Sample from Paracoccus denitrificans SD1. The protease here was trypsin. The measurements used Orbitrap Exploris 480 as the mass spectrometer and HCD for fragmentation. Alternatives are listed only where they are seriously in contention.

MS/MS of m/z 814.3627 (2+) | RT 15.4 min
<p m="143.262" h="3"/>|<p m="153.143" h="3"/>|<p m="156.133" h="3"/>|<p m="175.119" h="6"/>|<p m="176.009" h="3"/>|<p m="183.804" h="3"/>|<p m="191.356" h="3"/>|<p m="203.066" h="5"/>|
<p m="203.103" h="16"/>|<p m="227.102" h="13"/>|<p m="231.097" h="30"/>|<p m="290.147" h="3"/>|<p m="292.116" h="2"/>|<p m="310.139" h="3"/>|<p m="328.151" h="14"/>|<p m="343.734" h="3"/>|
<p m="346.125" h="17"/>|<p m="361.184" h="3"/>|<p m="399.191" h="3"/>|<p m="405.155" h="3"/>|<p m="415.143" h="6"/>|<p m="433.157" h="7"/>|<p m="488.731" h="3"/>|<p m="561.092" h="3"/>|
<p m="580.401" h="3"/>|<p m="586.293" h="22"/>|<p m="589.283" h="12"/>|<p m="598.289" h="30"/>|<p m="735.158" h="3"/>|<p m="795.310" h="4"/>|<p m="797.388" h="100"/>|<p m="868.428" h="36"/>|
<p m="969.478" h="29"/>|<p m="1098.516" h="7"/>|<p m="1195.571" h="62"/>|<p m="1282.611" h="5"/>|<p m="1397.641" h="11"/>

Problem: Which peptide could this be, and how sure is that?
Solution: TEDSPETAPNPQADR
Est. probability: 0.99

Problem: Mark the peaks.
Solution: 175.119: y1, 290.147: y2, 361.184: y3, 586.293: y5, 797.388: y7, 868.428: y8, 969.478: y9, 1098.516: y10, 1195.571: y11, 598.289: y11 2+, 1282.611: y12, 1397.641: y13, 231.097: b2, 346.125: b3, 433.157: b4, 589.283: y11-H2O 2+, 415.143: b4-H2O, 203.103: a2, 203.066: DS internal, 227.102: PE internal, 310.139: PET-H2O internal, 328.151: PET internal, 399.191: PETA internal